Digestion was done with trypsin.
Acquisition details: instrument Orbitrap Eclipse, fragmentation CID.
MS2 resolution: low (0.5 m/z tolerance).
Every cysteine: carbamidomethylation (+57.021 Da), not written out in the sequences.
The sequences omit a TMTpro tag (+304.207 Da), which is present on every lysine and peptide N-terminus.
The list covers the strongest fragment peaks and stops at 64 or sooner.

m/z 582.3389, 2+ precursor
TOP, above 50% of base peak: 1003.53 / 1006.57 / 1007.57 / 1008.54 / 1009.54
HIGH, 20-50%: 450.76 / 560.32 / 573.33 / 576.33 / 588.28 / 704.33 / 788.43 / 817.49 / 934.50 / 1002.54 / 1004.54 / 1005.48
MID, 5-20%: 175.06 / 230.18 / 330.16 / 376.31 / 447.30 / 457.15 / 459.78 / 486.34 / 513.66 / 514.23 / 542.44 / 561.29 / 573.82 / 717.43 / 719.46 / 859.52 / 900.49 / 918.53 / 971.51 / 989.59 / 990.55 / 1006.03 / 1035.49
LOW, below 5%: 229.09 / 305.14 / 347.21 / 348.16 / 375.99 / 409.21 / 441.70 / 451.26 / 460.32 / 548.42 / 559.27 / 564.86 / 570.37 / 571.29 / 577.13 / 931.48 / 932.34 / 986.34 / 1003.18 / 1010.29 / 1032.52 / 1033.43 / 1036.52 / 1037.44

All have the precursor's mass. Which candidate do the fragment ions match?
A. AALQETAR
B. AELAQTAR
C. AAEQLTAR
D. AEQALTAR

C, that is, AAEQLTAR.

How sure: very strong
Annotated peaks: 576.33 is b_3; 588.28 is y_5; 817.49 is b_5; 788.43 is y_7; 573.33 is precursor-H2O^2; 704.33 is b_4; 376.31 is b_1; 989.59 is b_7; 918.53 is b_6; 971.51 is b_7-H2O; 447.30 is b_2; 330.16 is y_3-NH3; 175.06 is y_1; 990.55 is b_7 M+1; 717.43 is y_6; 900.49 is b_6-H2O; 570.37 is y_5-H2O; 548.42 is a_3; 460.32 is y_4; 347.21 is y_3; 229.09 is y_2-NH3